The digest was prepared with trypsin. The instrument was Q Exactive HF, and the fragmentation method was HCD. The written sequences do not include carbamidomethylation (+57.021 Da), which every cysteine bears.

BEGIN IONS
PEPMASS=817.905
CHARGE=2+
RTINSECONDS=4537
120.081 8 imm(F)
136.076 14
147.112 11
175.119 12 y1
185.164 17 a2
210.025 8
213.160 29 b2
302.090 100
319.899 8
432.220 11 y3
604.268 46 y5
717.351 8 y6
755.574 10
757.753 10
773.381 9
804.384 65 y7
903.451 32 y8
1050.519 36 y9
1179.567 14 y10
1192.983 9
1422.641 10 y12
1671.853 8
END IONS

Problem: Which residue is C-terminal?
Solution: R = arginine.

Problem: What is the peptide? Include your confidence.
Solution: VLDQEFVSLGDEQR [very high]

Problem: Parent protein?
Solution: DNA repair protein UVH3 (UVH3, Q9ATY5), residues 899 to 912; number of other genes with the same peptide: 3.